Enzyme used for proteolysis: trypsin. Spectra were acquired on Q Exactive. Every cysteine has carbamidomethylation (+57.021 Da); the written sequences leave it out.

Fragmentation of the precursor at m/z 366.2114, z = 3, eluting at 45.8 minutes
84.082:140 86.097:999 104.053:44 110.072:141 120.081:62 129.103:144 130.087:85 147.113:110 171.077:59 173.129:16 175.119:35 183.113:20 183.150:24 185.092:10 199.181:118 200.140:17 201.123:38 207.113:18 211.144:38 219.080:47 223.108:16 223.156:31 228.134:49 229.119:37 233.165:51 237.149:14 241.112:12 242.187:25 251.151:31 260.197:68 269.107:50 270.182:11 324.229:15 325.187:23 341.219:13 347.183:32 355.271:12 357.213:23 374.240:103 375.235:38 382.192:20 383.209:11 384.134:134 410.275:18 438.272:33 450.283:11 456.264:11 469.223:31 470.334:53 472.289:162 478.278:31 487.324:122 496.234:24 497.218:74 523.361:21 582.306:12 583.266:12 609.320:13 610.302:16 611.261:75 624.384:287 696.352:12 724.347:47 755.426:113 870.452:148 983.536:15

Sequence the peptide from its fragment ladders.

The precursor's neutral mass is 1095.612 Da, given m/z 366.2114 and charge 3+.

y series, C-terminal residue first, counted from water plus a proton (19.018):
y1 147.113: +128.095 = K
y2 260.197: +113.084 = L/I
y3 374.240: +114.043 = N
y4 487.324: +113.084 = L/I
y5 624.384: +137.060 = H
y6 755.426: +131.042 = M
y7 870.452: +115.026 = D
y8 983.536: +113.084 = L/I
From the last y ion to the intact peptide (MH+): 113.08 = L/I

The peptide matched here is LIDMHINLK; its mass is calculated as 1095.611 Da. The ladders do not distinguish L from I.

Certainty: 0.99
Annotation: 147.113 y1, 260.197 y2, 374.240 y3, 487.324 y4, 624.384 y5, 755.426 y6, 870.452 y7, 983.536 y8, 610.302 b5, 129.103 y1-H2O, 130.087 y1-NH3, 357.213 y3-NH3, 199.181 a2, 582.306 a5, 200.140 int(IN-CO), 201.123 int(ID-CO), 223.156 int(HI-CO), 228.134 int(IN), 229.119 int(ID), 241.112 int(MH-CO), 251.151 int(HI), 269.107 int(MH), 341.219 int(INL), 382.192 int(MHI), 384.134 int(DMH), 478.278 int(HINL), 496.234 int(MHIN), 497.218 int(IDMH), 84.082 imm K-NH3, 86.097 imm L/I, 104.053 imm M, 110.072 imm H
Probable second peptide in the scan: LKIPAVPSIR/3 at m/z 365.24, with 175.119 y1, 242.187 b2, 355.271 b3, 375.235 y3, 472.289 y4, 523.361 b5